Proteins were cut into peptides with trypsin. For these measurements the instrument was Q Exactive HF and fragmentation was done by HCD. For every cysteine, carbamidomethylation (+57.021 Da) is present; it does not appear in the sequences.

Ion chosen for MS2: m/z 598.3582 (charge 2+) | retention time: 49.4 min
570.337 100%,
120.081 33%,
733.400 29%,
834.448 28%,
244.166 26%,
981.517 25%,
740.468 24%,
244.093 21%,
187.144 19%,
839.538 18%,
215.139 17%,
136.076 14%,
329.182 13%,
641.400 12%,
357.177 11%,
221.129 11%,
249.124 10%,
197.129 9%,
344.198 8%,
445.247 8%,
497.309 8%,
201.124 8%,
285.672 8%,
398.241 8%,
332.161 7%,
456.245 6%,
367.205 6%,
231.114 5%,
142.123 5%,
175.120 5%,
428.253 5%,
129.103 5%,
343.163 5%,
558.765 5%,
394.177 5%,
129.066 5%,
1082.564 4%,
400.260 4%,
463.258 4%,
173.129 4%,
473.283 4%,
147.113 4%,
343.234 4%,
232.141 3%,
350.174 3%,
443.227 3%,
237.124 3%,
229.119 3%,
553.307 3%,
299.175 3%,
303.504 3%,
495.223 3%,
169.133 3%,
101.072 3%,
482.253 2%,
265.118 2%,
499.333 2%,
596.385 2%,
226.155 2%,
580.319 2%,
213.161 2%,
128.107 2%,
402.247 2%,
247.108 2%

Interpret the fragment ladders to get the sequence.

The neutral mass of the precursor (m/z 598.3582, 2+) is 1194.702 Da.

y ladder as read from the C-terminus, with water plus a proton (19.018) as the base:
y1 147.113: +128.095 = K
y2 244.166: +97.053 = P
y3 343.234: +99.068 = V
y4 400.260: +57.026 = G
y? 641.400: +241.140 = a gap consistent with L/I + Q
y? 740.468: +99.068 = V
y? 839.538: +99.070 = V
From the final y ion to the whole peptide (MH+): 356.17 = a gap, left open

Beginning at a proton (1.007), read the b ions from the N-terminus:
b? 129.066: +128.059 = a gap consistent with Q, or A + G
b? 244.093: +115.027 = D
b? 357.177: +113.084 = L/I
b? 456.245: +99.068 = V

These steps get as far as (128.059 Da)DLVV(241.140 Da)GVPK, leaving the gaps open. L stands for leucine or isoleucine, which have the same mass.

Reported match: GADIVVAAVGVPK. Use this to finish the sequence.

GA accounts for the 128.059 gap (calc. 128.059).
AAV accounts for the 241.140 gap (calc. 241.143).
The whole peptide comes to 1194.697 Da, against 1194.702 measured.

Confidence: 99%
Peak labels: y2 244.17, y8 740.47, b3 244.09, y9 839.54, a4 329.18, y7 641.40, b4 357.18, b5 456.25, a5 428.25, y1-H2O 129.10, b2 129.07, y4 400.26, y1 147.11, y3 343.23, int AAVG 299.18, a2 101.07, y2-H2O 226.16